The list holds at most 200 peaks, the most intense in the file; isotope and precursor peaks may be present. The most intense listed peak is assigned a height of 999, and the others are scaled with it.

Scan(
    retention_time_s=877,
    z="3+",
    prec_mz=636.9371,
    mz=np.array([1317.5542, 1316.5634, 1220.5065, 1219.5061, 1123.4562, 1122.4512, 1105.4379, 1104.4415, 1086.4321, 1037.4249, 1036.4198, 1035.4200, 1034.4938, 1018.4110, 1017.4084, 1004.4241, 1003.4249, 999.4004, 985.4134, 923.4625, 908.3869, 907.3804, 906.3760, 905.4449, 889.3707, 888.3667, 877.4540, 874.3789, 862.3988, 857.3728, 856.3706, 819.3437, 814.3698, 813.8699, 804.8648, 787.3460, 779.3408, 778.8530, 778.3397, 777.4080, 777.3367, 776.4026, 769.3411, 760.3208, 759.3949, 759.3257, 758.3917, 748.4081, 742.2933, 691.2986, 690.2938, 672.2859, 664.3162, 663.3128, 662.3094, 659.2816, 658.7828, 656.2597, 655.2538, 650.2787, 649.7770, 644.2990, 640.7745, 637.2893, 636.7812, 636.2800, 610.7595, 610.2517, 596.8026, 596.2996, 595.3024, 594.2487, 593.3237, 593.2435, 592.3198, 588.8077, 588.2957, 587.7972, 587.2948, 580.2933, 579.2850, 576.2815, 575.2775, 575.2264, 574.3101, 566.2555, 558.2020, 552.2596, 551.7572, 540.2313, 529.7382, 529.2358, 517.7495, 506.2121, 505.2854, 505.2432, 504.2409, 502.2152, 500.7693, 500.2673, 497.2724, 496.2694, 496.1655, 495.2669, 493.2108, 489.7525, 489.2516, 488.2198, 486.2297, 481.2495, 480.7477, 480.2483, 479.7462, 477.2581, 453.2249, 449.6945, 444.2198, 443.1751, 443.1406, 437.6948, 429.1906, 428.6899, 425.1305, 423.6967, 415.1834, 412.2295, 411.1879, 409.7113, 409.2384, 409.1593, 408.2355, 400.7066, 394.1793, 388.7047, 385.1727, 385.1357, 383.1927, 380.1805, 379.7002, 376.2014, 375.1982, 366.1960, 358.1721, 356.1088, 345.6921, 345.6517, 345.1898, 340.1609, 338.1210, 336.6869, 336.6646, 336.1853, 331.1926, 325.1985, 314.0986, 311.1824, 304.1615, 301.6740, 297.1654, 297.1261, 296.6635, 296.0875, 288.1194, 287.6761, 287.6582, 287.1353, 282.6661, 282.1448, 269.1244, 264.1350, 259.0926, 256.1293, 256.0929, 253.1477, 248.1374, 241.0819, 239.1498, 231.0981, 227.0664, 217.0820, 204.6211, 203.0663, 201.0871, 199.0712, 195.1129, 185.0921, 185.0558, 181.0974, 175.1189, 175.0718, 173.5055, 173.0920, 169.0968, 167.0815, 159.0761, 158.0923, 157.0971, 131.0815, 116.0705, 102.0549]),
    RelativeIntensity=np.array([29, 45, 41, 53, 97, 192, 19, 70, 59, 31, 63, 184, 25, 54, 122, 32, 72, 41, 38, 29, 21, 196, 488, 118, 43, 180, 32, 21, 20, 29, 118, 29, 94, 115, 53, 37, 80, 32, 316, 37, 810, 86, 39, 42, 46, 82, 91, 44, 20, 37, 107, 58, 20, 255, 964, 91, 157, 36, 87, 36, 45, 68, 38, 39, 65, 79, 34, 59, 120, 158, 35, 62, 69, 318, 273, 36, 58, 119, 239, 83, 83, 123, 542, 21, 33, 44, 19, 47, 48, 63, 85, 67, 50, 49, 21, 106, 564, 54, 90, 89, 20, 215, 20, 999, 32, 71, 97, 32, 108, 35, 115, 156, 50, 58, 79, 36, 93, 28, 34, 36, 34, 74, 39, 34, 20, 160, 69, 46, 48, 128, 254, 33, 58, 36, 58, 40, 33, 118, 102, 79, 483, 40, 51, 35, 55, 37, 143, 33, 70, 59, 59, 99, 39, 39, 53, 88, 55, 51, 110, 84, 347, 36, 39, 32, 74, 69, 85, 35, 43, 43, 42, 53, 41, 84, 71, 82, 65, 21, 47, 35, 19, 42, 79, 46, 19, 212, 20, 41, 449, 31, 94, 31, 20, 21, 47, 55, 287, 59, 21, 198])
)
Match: EAEQDSELTSEEEQER (very low); alternatively EAEQDSELTESEEQER (very low)
Explained peaks (best match): 175.1189 y1+, 304.1615 y2+, 690.2938 y5+, 345.6517 y5++, 819.3437 y6+, 906.3760 y7+, 201.0871 b2+, 1003.4249 b9+, 1219.5061 b11+, 158.0923 y1-NH3+, 287.1353 y2-NH3+, 672.2859 y5-H2O+, 888.3667 y7-H2O+, 551.7572 y9-H2O++, 985.4134 b9-H2O+, 102.0549 a1+, 173.0920 a2+, 552.2596 y9-H2O++ iso1, 691.2986 y5+ iso1, 889.3707 y7-H2O+ iso1, 907.3804 y7+ iso1, 908.3869 y7+ iso2, 1004.4241 b9+ iso1, 1220.5065 b11+ iso1

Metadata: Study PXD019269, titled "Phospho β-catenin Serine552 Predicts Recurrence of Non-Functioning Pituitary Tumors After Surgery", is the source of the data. The sample analysed here came from Homo sapiens. The sample: material: pituitary tumour tissue; clinical group: non-functioning pituitary tumour; extract: TiO2 phosphopeptide enrichment; tmt channels: non-invasive/non-recurrent (126), invasive (127, 129), recurrent (130); fraction: bRPLC fraction 1. Protein cleavage by trypsin. Tandem mass spectra were obtained on LTQ Orbitrap by means of HCD fragmentation.